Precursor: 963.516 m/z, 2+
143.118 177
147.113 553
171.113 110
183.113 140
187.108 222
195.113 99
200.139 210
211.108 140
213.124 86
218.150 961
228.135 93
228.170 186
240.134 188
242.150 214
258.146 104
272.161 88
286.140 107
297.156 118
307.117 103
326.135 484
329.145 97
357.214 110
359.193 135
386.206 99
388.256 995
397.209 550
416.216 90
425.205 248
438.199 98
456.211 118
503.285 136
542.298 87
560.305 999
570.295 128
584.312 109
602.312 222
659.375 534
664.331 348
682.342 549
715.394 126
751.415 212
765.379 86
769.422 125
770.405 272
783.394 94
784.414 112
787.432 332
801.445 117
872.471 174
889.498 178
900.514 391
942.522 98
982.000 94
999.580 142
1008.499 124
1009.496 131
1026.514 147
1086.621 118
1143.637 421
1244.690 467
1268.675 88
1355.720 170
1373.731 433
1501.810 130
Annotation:
147.113: y1
218.150: y2
388.256: y4
503.285: y5
560.305: y6
659.375: y7
787.432: y8
900.514: y9
999.580: y10
1086.621: y11
1143.637: y12
1244.690: y13
1373.731: y14
1501.810: y15
751.415: y15++
211.108: b2
326.135: b3
425.205: b4
682.342: b6
783.394: b7
1026.514: b10
570.295: b11++
200.139: y2-H2O
542.298: y6-H2O
769.422: y8-H2O
770.405: y8-NH3
1355.720: y14-H2O
664.331: b6-H2O
765.379: b7-H2O
1008.499: b10-H2O
1009.496: b10-NH3
183.113: a2
397.209: a4
143.118: int(GI-CO)
171.113: int(GI)
187.108: int(SV)
228.135: int(QV)
228.170: int(VK)
240.134: int(KE-H2O)
242.150: int(IQ)
258.146: int(KE)
286.140: int(DGI)
329.145: int(VGDG)
357.214: int(VKE)
359.193: int(KET)
416.216: int(KETG)
Best match: (pyro)-QVDVKETGSVIQVGDGIAK
Conf.: secure, 99%
PTMs: cyclisation to pyroglutamate on the N-terminus; Calculated mass: 1925.0106 Da; Bond coverage: 16 of 18; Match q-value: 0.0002; From protein: ATP synthase subunit alpha (atpA, A0A0K2G725); Species: Nitrospira moscoviensis; Measured neutral mass: 1925.017 Da

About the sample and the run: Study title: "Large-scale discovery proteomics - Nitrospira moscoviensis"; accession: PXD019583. Organism: Nitrospira moscoviensis. Experimental condition: strain: M-1; genome: NZ_CP011801.1; material: cells; medium: NOB mineral salts medium with nitrite; setting: membrane bioreactor, steady state; extract: membrane protein fraction (DDM solubilised). Protease used: trypsin. Instrument = Q Exactive.